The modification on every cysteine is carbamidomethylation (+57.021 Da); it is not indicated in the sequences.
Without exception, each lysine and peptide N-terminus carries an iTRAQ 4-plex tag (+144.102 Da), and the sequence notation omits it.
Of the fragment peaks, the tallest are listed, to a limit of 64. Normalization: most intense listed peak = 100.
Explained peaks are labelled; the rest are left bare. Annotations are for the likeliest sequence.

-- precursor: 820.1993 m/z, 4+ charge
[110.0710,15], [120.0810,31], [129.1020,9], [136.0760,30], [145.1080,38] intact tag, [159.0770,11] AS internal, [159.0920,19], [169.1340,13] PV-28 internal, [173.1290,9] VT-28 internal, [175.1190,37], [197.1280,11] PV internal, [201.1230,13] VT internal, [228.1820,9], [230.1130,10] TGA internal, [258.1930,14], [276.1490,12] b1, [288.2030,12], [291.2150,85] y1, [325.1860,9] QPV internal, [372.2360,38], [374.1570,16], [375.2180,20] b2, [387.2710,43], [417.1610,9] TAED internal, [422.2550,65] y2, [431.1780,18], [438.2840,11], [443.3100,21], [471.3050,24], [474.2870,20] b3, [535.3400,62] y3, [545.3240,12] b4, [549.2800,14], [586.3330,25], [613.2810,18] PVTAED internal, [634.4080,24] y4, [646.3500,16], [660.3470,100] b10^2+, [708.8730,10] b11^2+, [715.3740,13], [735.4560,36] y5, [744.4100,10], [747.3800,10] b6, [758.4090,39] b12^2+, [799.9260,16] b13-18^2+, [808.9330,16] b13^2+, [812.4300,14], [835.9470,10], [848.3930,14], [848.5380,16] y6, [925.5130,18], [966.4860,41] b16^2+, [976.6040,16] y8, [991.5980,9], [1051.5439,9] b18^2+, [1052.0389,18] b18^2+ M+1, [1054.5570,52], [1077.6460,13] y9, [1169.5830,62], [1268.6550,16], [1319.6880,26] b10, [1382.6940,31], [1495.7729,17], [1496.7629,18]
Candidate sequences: {"MVVASDKDGQPVTAEDLGVTGALTVLMK": "99%"}
PTMs: only the fixed ones
Monoisotopic mass: 3276.7675 Da
Precursor error: +0.2 ppm
Bond coverage: 19 of 27
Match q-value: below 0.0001
Measured neutral mass: 3276.768 Da
Order not shown by the fragments: S5-D6, K7-Q10, A14-D16, L17-G18, G21-A22

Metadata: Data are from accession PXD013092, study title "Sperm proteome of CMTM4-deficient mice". Biological source: Mus musculus. Experimental condition: material: sperm; itraq mix: Cmtm4 knockout and wild type. For digestion, trypsin was used. Recorded on Q Exactive.